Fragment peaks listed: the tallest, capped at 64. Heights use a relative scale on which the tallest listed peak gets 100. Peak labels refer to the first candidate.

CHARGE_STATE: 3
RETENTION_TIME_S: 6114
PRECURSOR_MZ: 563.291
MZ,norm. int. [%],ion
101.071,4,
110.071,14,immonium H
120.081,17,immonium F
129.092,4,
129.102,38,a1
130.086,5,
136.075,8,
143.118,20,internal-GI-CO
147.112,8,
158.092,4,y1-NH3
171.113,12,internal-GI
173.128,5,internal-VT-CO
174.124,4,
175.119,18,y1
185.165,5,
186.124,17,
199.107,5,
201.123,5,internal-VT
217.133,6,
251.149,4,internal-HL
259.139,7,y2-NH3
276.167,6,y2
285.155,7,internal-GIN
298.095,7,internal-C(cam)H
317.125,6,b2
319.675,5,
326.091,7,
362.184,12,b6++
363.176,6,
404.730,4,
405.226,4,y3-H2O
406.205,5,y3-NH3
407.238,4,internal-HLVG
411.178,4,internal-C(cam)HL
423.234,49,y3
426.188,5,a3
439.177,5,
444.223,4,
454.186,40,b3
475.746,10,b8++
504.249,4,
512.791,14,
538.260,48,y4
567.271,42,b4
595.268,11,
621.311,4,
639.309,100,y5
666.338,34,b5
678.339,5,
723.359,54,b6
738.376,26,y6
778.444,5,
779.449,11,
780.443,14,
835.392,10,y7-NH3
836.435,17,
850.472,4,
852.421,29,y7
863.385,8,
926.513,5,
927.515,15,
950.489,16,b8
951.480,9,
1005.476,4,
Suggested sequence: (cam)-VC(cam)HLVGINVTDFTR
Confidence: probable
Other possibilities: VC(cam)H(cam)LVGINVTDFTR, unlikely
Modifications: carbamidomethylation on the N-terminus and carbamidomethylation on C2
Molecular formula: C73H118N22O22S
Theoretical neutral mass: 1686.8512 Da
Bonds covered: 12 of 13
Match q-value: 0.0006
Species: Mus musculus

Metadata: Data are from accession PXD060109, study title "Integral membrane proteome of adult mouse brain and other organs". The sample was taken from Mus musculus. The sample: genotype: wild type; material: bladder; extract: integral membrane fraction (carbonate-extracted); time: adult. The enzyme used for digestion was trypsin.